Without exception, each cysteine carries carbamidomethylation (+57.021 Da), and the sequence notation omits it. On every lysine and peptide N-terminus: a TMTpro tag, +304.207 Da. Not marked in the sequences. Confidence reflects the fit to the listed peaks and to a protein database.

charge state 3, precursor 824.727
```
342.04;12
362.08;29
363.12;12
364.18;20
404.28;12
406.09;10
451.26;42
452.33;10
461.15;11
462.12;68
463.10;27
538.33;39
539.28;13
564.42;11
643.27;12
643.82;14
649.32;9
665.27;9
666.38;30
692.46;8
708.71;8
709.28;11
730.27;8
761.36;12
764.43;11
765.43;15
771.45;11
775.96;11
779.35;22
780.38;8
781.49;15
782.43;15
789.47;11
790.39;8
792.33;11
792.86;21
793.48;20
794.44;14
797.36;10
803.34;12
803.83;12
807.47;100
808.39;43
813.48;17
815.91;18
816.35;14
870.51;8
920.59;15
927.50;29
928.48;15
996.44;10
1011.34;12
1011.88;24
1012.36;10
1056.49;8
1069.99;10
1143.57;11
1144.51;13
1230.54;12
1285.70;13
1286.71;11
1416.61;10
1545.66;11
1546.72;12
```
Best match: VSSSESDFSDAEGGM(+15.99)QSK
Estimated probability: 99%
Bonds covered: 12 of 17 | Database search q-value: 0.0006 | From protein: HEAT repeat-containing protein 6 (HEATR6, Q6AI08) | Location: 394-411 | Taxon: Homo sapiens | Observed mass: 2471.159 Da
Ion assignments:
```
342.04;12 ?
362.08;29 ?
363.12;12 ?
364.18;20 ?
404.28;12 b1
406.09;10 ?
451.26;42 y1
452.33;10 y1 13C
461.15;11 ?
462.12;68 ?
463.10;27 ?
538.33;39 y2
539.28;13 y2 13C
564.42;11 y8^2+
643.27;12 ?
643.82;14 ?
649.32;9 ?
665.27;9 y10^2+ or b4
666.38;30 y3
692.46;8 ?
708.71;8 ?
709.28;11 b11^2+
730.27;8 ?
761.36;12 ?
764.43;11 b12-H2O^2+
765.43;15 ?
771.45;11 ?
775.96;11 ?
779.35;22 ?
780.38;8 ?
781.49;15 ?
782.43;15 ?
789.47;11 ?
790.39;8 ?
792.33;11 ?
792.86;21 b13-H2O^2+
793.48;20 ?
794.44;14 ?
797.36;10 ?
803.34;12 ?
803.83;12 ?
807.47;100 ?
808.39;43 ?
813.48;17 y4
815.91;18 ?
816.35;14 ?
870.51;8 y5
920.59;15 ?
927.50;29 y6
928.48;15 y6 13C
996.44;10 b7
1011.34;12 ?
1011.88;24 b17^2+
1012.36;10 ?
1056.49;8 y7
1069.99;10 ?
1143.57;11 b8
1144.51;13 ?
1230.54;12 b9
1285.70;13 ?
1286.71;11 ?
1416.61;10 b11
1545.66;11 b12
1546.72;12 b12 13C
```

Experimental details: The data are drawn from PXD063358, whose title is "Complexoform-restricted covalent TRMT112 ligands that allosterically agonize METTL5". Organism of origin: Homo sapiens. Recorded for this sample: strain: Ramos; material: cells; extract: streptavidin enrichment of probe-labelled proteins (protein-directed ABPP); method: TMT multiplex, MS3, Orbitrap; multiplexed conditions: DMSO or competitors FWG-1A, FWG-1B, FWG-2A, FWG-2B (50 µM, 3 h) followed by alkyne probes FWG-3A, FWG-3B, FWG-4A, FWG-4B (10 µM, 1 h); fraction: 04. Protease: trypsin. The fragmentation method was CID. Low-resolution MS/MS; allow 0.5 m/z on fragment masses.